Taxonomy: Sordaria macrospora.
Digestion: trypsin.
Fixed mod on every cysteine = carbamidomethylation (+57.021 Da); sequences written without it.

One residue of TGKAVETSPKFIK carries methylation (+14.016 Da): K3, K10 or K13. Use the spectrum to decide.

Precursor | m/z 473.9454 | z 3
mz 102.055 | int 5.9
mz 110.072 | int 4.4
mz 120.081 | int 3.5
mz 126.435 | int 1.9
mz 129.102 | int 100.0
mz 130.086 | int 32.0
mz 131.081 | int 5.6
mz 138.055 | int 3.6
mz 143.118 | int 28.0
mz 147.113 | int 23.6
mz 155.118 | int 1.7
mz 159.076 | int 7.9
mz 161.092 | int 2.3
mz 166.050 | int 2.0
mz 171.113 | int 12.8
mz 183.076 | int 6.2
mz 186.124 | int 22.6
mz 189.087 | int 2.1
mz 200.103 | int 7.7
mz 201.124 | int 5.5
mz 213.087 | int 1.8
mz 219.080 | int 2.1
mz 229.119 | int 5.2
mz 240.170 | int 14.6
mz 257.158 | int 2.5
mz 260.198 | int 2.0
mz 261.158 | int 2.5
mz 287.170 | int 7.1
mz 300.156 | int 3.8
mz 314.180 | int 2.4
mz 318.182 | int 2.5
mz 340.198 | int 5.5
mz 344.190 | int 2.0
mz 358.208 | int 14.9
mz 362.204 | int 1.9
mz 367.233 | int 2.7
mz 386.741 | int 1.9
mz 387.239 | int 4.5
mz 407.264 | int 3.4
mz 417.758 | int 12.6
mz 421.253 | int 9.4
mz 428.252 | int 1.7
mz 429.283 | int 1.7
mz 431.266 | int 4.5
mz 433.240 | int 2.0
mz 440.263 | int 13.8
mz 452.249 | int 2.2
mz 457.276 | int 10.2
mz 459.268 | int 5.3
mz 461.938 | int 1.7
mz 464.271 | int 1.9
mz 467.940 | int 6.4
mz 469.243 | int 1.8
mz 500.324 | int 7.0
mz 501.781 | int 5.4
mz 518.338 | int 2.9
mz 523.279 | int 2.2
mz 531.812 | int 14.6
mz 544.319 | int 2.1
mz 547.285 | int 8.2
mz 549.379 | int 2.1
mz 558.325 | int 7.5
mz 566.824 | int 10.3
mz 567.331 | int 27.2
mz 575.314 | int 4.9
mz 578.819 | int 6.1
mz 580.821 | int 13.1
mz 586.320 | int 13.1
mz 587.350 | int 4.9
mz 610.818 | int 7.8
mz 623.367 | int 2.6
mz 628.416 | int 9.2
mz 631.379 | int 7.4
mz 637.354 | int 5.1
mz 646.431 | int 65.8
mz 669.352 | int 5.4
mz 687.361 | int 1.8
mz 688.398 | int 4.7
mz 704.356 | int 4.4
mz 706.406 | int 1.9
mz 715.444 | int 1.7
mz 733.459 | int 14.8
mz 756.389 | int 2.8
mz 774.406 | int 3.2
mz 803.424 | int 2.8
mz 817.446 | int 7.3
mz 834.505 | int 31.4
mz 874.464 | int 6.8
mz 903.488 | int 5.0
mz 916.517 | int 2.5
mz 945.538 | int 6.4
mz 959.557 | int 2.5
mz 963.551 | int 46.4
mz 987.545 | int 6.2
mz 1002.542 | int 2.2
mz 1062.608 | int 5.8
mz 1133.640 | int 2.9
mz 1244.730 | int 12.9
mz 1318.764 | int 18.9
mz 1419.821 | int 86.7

The site is K10, and the peptide is written TGKAVETSPK(+14.02)FIK. y1 at 147.113, b11²⁺ at 580.821 and b12²⁺ at 637.354 can be matched with the modification on K10, but not with it on K13. Localization to K10 is in line with y5 at 646.431, y7 at 834.505 and y8 at 963.551; localization to K3 is not.

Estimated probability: 0.90
Fragment annotation: y1 = 147.113, y2 = 260.198, y3 = 407.264, y4 = 549.379, y5 = 646.431, y6 = 733.459, y6²⁺ = 367.233, y7 = 834.505, y7²⁺ = 417.758, y8 = 963.551, y9 = 1062.608, y9²⁺ = 531.812, y10 = 1133.640, y10²⁺ = 567.331, y11²⁺ = 631.379, y11³⁺ = 421.253, y12 = 1318.764, y12³⁺ = 440.263, b2 = 159.076, b3 = 287.170, b4 = 358.208, b5 = 457.276, b6 = 586.320, b7 = 687.361, b7²⁺ = 344.190, b8 = 774.406, b11²⁺ = 580.821, b12²⁺ = 637.354, y1-H2O = 129.102, y1-NH3 = 130.086, y6-H2O = 715.444, y8-H2O = 945.538, y10-H2O²⁺ = 558.325, y11-NH3 = 1244.730, b4-H2O = 340.198, b7-H2O = 669.352, b8-H2O = 756.389, a2 = 131.081, a5 = 429.283, parent-H2O³⁺ = 467.940, parent = 1419.821, int AV-CO = 143.118, int TS-CO = 161.092, int AV = 171.113, int GK = 186.124, int TS = 189.087, int VE-CO = 201.124, int VE = 229.119, int PK(+14.02) = 240.170, int GKA = 257.158, int FI = 261.158, int AVE = 300.156, int PK(+14.02)F = 387.239, int KAVE = 428.252, int PK(+14.02)FI = 500.324, imm(E) = 102.055, imm(F) = 120.081